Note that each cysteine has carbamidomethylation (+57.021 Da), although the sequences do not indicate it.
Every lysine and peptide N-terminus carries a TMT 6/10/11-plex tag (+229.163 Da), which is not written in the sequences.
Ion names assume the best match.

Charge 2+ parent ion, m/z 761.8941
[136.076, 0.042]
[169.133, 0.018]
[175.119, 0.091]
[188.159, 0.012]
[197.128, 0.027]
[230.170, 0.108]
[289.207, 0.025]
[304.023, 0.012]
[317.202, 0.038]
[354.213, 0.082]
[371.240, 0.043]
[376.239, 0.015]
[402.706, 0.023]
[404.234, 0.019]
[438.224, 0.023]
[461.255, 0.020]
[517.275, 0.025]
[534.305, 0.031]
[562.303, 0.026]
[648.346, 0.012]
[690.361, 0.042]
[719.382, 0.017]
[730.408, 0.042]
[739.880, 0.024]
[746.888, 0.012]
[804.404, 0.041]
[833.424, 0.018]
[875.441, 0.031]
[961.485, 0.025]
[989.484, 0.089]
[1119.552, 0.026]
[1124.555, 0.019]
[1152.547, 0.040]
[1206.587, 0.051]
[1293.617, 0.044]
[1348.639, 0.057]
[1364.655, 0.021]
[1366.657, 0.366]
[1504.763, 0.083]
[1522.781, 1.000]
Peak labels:
y1 +R	175.12
y3 +PV	371.24
y4 +Y	534.31
y5 +N	648.35
y6 +A	719.38
y7 +N	833.42
y8 +Q	961.49
y10 +GT	1119.55
y11 +S	1206.59
b1 +S	317.20
b2 +S	404.23
b3 +G	461.26
b4 +T	562.30
b5 +Q	690.36
b6 +N	804.40
b7 +A	875.44
b8 +N	989.48
b9 +Y	1152.55
y3-NH3	354.21
y4-NH3	517.28
a1	289.21
a2	376.24
a9	1124.56
prec	1522.78
immonium Y	136.08
whole tag	230.17
Likeliest peptide: SSGTQNANYPVR
Conf.: confident
Mods: only the fixed ones | Elemental formula: C61[13C]4H104N19[15N]O22 | Precursor error: -0.1 ppm | Share of listed intensity explained: 72% | Bonds covered: 10 of 11 | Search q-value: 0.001 | Order not fixed by the main ion series: P10-V11

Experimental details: Derived from Homo sapiens. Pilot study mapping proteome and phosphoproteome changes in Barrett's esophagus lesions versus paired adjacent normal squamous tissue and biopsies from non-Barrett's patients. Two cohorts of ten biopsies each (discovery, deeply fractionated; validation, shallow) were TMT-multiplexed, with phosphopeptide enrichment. Enzyme: trypsin. Mass spectrometer used: Q Exactive HF-X. The peak lists were processed by MaxQuant, which moves fragments of known charge to their 1+ m/z.